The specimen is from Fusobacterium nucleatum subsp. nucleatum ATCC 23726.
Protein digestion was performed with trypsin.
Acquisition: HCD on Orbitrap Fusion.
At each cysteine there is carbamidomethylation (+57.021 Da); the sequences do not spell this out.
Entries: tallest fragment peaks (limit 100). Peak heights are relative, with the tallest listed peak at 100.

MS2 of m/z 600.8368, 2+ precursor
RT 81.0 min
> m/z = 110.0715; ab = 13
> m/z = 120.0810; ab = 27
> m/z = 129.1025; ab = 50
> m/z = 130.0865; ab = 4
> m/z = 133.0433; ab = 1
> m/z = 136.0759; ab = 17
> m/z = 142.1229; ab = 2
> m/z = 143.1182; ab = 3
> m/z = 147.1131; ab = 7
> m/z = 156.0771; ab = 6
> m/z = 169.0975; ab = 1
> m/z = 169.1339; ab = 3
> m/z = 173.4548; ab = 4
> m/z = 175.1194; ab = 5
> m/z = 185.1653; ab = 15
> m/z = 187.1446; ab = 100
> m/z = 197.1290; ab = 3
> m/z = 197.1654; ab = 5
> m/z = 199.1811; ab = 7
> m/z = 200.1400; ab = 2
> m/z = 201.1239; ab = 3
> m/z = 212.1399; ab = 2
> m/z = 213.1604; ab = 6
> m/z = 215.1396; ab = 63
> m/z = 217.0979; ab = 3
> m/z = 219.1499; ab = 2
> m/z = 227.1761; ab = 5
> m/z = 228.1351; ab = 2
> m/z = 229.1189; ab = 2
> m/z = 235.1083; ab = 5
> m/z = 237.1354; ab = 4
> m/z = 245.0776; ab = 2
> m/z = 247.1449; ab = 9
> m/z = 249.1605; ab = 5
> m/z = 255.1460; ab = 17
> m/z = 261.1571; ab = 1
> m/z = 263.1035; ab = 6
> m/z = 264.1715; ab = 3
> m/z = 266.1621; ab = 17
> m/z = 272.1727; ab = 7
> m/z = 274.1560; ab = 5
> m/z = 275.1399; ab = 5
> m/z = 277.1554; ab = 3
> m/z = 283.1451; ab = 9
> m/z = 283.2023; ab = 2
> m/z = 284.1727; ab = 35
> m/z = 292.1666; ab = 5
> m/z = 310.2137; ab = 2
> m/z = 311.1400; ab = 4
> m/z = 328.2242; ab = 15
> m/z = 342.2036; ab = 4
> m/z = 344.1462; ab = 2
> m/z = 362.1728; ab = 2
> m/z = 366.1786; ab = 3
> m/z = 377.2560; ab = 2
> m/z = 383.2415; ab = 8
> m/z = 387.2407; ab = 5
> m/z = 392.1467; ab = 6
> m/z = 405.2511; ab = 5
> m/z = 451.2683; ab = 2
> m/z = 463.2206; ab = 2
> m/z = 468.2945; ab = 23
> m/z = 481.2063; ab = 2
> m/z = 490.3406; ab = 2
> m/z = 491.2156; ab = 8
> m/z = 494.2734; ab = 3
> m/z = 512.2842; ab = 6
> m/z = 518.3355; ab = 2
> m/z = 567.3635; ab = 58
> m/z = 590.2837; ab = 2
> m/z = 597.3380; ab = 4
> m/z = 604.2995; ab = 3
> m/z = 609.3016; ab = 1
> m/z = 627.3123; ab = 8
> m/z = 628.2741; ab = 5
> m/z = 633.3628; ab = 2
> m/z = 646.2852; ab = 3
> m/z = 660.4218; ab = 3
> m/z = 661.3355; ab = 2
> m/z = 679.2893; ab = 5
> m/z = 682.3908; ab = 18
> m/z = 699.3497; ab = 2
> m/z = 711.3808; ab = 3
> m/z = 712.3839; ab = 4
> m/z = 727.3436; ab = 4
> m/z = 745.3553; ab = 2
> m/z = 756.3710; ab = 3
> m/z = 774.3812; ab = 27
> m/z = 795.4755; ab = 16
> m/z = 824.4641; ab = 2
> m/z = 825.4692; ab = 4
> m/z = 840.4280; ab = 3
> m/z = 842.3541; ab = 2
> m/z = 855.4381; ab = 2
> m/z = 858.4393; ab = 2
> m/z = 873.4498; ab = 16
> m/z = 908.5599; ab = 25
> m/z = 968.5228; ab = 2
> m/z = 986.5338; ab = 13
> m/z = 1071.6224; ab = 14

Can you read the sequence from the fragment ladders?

The precursor m/z of 600.8368 at charge 2+ translates to a neutral mass of 1199.659 Da.

y-ion ladder, read starting at the C-terminus, from H2O plus a proton (19.018):
y1 147.1131: +128.0953 = K
y2 284.1727: +137.0596 = H
y3 383.2415: +99.0688 = V
y4 512.2842: +129.0427 = E
y5 627.3123: +115.0281 = D
y6 774.3812: +147.0689 = F
y7 873.4498: +99.0686 = V
y8 986.5338: +113.0840 = L/I
Last y ion to whole peptide (MH+): 214.13 = a gap that may be L/I + T (this step gives no order)

Here is the b series, read from the N-terminus and starting from a proton (1.007):
b2 215.1396: +214.1323 = a gap that may be L/I + T (this step gives no order)
b3 328.2242: +113.0846 = L/I

So far the sequence reads <214.1323>LVFDEVHK, with masses in place of the unread parts. Each L may be isoleucine.

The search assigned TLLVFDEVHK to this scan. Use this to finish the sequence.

- TL: calculated 214.132, observed 214.1323
Whole peptide: calculated 1199.655 Da, measured 1199.659.

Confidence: 99%
Fragment matches: a2 187.1446; b2 215.1396; y1-H2O 129.1025; y2 284.1727; y6 774.3812; immonium F 120.0810; y2-H2O 266.1621; y7 873.4498; int. LV-CO 185.1653; b3 328.2242; y8 986.5338; immonium H 110.0715; int. VF 247.1449; y5 627.3123; int. VFDE 491.2156; y3 383.2415; int. LL-CO 199.1811; y1 147.1131; y4 512.2842; int. FDE 392.1467; int. LV 213.1604; int. FD 263.1035; int. LL 227.1761; int. FD-CO 235.1083; int. VH 237.1354; y1-NH3 130.0865; int. EV-CO 201.1239; int. EVH 366.1786; b2-H2O 197.1290; y6-H2O 756.3710; y4-H2O 494.2734; int. EV 229.1189; int. DE 245.0776; int. DEV 344.1462; int. VFD 362.1728; y7-H2O 855.4381; y8-H2O 968.5228; int. VF-CO 219.1499; b3-H2O 310.2137; int. DEVH 481.2063; y5-H2O 609.3016
Likely interfering peptide: KYLLDVPVPR (2+), giving y1 175.1194; y2 272.1727; b2 292.1666; b3 405.2511; y4 468.2945; b4 518.3355; y5 567.3635; b5 633.3628; y6 682.3908; y7 795.4755; y8 908.5599; y9 1071.6224